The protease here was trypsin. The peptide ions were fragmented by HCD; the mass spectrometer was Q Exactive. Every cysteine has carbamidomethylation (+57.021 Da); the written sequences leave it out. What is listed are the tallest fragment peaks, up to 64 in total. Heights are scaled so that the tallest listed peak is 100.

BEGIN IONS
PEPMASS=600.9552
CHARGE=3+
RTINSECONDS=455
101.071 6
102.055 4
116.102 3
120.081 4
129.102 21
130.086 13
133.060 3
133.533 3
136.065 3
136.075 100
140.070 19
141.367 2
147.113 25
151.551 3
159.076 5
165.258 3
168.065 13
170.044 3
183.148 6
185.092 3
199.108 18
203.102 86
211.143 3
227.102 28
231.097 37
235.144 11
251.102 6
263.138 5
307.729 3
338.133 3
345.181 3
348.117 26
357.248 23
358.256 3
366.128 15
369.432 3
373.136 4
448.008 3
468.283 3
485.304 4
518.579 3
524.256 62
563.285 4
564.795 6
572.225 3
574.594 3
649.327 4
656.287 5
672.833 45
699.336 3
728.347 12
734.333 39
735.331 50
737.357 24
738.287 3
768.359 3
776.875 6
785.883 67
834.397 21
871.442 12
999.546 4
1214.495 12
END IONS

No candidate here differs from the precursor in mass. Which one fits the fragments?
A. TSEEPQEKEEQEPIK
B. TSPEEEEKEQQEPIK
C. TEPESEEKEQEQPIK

Option C. How many b and y ions match? 2 for A, 5 for B and 10 for C.

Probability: 0.99
Ions assigned: immonium Q = 101.07 | immonium E = 102.06 | y1-H2O = 129.10 | y1-NH3 = 130.09 | y1 = 147.11 | a2 = 203.10 | b2 = 231.10 | y3 = 357.25 | y4-NH3 = 468.28 | y4 = 485.30 | y13³⁺ = 524.26 | y9²⁺ = 564.80 | y11²⁺ = 672.83 | y12-H2O²⁺ = 728.35 | y12²⁺ = 737.36 | y13-H2O²⁺ = 776.88 | y13²⁺ = 785.88 | y7 = 871.44 | y8 = 999.55